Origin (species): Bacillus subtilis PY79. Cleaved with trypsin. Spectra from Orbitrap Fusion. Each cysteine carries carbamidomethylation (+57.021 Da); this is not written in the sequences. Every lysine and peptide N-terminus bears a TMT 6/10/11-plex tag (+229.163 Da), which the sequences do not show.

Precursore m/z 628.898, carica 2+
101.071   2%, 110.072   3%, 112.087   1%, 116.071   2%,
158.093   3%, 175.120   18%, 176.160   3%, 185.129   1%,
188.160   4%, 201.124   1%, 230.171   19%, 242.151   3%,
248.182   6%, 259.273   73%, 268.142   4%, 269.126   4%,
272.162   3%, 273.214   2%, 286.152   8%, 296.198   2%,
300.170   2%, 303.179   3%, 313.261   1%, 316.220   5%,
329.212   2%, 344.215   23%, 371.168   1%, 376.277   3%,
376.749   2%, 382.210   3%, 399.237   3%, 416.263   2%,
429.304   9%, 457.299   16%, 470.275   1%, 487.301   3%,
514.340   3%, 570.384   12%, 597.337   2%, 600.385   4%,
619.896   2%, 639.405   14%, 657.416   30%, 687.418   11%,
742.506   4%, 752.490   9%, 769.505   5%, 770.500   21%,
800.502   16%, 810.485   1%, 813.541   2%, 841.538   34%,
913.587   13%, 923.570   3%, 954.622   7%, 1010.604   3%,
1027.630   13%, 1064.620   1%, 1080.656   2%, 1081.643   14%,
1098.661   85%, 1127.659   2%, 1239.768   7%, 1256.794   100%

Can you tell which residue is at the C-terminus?
Arginine, i.e. R.

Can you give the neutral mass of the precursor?
1255.781 Da, found by subtracting 1.00728 from the m/z and multiplying the difference by 2.

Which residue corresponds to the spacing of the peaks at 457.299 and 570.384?
The distance between the peaks is 113.085, which fits the residue mass of leucine or isoleucine (L/I), 113.084.

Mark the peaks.
175.120: y1
303.179: y2
416.263: y3
487.301: y4
600.385: y5
687.418: y6
800.502: y7
913.587: y8
344.215: b1
457.299: b2
570.384: b3
657.416: b4
770.500: b5
841.538: b6
954.622: b7
158.093: y1-NH3
286.152: y2-NH3
399.237: y3-NH3
470.275: y4-NH3
639.405: b4-H2O
752.490: b5-H2O
316.220: a1
429.304: a2
742.506: a5
813.541: a6
619.896: precursor-H2O++
1256.794: precursor
185.129: int. LA
201.124: int. LS
242.151: int. LQ
272.162: int. SLA
101.071: imm(Q)
112.087: imm(R-NH3)
230.171: tag ion

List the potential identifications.
#1 NILSLALQR (very strong, 99%)

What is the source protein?
Ribonuclease Y (rny, O31774), residues 192 to 200.

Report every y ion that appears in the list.
y1, y2, y3, y4, y5, y6, y7 and y8.

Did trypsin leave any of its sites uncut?
No missed sites.

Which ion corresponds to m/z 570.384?
The signal at m/z 570.384 is annotated b3: the first 3 residues (NIL), charge 1+.